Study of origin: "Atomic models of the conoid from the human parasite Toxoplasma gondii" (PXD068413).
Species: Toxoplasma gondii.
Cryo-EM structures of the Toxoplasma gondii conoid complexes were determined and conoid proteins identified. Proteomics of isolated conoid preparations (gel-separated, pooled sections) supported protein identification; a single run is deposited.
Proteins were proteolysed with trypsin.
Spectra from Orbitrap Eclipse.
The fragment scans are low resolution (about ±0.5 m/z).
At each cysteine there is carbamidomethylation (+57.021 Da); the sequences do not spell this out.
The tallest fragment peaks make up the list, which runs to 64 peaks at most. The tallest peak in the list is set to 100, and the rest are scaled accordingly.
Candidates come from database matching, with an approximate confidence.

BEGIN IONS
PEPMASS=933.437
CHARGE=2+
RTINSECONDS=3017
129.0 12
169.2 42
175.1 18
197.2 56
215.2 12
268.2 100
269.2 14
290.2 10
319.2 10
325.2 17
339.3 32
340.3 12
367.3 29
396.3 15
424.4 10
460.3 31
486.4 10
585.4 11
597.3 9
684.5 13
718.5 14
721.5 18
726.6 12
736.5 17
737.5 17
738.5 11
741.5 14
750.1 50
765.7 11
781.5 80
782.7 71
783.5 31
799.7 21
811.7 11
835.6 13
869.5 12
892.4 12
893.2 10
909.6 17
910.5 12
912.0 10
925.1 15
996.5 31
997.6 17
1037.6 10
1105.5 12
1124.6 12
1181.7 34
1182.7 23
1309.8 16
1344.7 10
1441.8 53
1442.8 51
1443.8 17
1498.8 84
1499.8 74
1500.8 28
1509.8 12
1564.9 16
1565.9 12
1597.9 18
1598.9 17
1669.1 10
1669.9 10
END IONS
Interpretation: STIPSASGQNWNYPSEK
How sure: 75%
Peak labels: 782.7 y14^2, 460.3 y4, 737.5 y6, 1309.8 y11, 1564.9 y14, 1565.9 y14 M+1, 129.0 y1-H2O, 486.4 b5, 1037.6 y8